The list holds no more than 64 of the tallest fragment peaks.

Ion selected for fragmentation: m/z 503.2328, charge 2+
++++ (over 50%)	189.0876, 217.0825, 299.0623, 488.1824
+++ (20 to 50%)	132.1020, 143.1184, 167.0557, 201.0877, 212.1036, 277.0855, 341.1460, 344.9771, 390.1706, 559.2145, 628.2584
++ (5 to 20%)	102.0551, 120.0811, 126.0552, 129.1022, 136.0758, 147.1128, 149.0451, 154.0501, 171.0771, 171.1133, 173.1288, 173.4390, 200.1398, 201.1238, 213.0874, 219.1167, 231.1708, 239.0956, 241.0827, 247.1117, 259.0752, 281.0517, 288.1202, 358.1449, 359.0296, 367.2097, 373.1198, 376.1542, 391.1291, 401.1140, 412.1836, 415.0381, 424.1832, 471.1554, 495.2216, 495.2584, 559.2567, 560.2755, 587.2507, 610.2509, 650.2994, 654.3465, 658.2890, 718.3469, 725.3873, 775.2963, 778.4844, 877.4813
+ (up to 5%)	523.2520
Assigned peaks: 132.1020 -> y1 +I, 231.1708 -> y2 +V, 718.3469 -> y6, 217.0825 -> b2 +SE, 288.1202 -> b3 +A, 628.2584 -> b6 +PNE, 775.2963 -> b7 +M[Oxidation], 654.3465 -> y6-CH4SO, 725.3873 -> y7-CH4SO, 610.2509 -> b6-H2O, 189.0876 -> a2, 341.1460 -> int(PNE), 358.1449 -> int(EM[Oxidation]V-H2O), 373.1198 -> int(NEM[Oxidation]-H2O), 376.1542 -> int(EM[Oxidation]V), 391.1291 -> int(NEM[Oxidation]), 412.1836 -> int(EAPN), 488.1824 -> int(PNEM[Oxidation]), 587.2507 -> int(PNEM[Oxidation]V), 102.0551 -> E immonium
Assignment: SEAPNEM[Oxidation]VI (99%)
Mods: oxidation on M7
Formula: C41H68N10O17S
Mass error: +2.6 ppm
Share of listed intensity explained: 43%
Source protein: Metal-response element-binding transcription factor 2 (MTF2, Q9Y483)
Position in protein: 113-121
Precursor neutral mass: 1004.451 Da

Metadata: Sample source (organism): Homo sapiens. There was no protease digestion in this experiment. For these measurements the instrument was Orbitrap Fusion.